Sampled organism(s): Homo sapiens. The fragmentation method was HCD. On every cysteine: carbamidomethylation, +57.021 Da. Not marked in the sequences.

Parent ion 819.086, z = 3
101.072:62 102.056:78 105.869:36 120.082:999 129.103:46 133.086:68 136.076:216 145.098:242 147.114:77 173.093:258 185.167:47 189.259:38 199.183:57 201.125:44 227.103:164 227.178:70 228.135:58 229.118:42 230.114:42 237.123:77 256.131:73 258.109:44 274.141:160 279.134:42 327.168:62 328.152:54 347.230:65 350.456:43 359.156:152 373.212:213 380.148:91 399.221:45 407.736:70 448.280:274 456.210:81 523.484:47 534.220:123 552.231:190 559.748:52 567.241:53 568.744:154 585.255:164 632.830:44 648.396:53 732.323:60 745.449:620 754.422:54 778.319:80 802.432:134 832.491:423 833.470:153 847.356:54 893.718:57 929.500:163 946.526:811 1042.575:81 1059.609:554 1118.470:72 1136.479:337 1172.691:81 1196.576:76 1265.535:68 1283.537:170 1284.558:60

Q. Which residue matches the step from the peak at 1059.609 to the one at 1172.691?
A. The interval measures 113.082 and matches leucine or isoleucine (L/I), residue mass 113.084.

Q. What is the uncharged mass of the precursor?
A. 2454.236 Da, from (m/z − 1.00728) × 3.

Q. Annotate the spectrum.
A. imm(Q) 101.072, imm(E) 102.056, imm(F) 120.082, y1-H2O 129.103, imm(Y) 136.076, a2 145.098, y1 147.114, b2 173.093, int IL-CO 199.183, int TV 201.125, int PE 227.103, int IL 227.178, int LN 228.135, int TQ 230.114, b3-H2O 256.131, int QE 258.109, b3 274.141, int PET 328.152, y3 347.230, int ETQ 359.156, int TYD 380.148, y8-H2O²⁺ 407.736, y4 448.280, int PETQ 456.210, b5-H2O 534.220, b5 552.231, int PETQE 585.255, y6 648.396, int PETQEF 732.323, y7 745.449, y9-NH3 929.500, y9 946.526, y10-NH3 1042.575, y10 1059.609, b10-H2O 1118.470, b10 1136.479, y11 1172.691, b11-H2O 1265.535, b11 1283.537

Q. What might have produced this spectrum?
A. TATYDPETQEFILNSPTVTSIK
P(correct): 0.99

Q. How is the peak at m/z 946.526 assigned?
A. The peak at m/z 946.526 belongs to y9, i.e. the last 9 residues (NSPTVTSIK), charge 1+.

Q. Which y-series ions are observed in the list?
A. y1, y3, y4, y6, y7, y9, y10 and y11.

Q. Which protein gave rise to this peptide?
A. Peroxisomal acyl-coenzyme A oxidase 1 (ACOX1, Q15067), residues 153 to 174.